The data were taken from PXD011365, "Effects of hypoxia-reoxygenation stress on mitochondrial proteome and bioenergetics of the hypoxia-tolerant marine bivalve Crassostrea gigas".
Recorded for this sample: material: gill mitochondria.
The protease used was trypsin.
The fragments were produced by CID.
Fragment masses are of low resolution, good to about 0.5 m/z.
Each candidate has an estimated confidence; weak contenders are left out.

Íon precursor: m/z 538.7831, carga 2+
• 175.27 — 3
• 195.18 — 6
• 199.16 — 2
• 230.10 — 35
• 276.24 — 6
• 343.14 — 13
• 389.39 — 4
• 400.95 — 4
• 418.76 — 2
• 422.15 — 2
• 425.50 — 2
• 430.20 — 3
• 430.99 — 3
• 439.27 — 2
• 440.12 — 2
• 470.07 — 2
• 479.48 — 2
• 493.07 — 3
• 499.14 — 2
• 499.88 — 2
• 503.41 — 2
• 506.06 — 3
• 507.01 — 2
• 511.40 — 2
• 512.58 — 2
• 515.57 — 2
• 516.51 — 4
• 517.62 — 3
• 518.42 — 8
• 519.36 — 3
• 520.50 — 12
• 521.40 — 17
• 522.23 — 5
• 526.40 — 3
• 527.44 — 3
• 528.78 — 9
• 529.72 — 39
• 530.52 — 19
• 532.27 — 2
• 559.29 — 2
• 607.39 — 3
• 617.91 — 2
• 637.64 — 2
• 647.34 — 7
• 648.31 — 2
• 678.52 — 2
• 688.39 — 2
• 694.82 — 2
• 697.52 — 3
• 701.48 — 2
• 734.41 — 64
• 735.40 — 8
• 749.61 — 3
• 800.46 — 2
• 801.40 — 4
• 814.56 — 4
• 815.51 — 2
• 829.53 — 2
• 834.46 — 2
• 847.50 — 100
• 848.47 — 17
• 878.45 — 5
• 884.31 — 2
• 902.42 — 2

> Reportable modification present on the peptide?
The answer is no.

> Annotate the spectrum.
175.27 [y1+], 276.24 [y2+], 389.39 [y3+], 518.42 [y4+], 647.34 [y5+], 734.41 [y6+], 847.50 [y7+], 230.10 [b2+], 343.14 [b3+], 430.20 [b4+], 559.29 [b5+], 688.39 [b6+], 801.40 [b7+], 902.42 [b8+], 529.72 [p-H2O++], 519.36 [y4+ M+1], 648.31 [y5+ M+1], 735.40 [y6+ M+1], 848.47 [y7+ M+1]

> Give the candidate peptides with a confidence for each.
TQISEELTR
How sure: high, 99%

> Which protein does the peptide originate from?
non-specific serine/threonine protein kinase (A0A8W8IFC9), residues 885 to 893 (not unique: other genes encoding it, 1).

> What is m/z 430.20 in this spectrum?
Ion: b4+. m/z: 430.20. Corresponds to the first 4 residues (TQIS), charge 1+.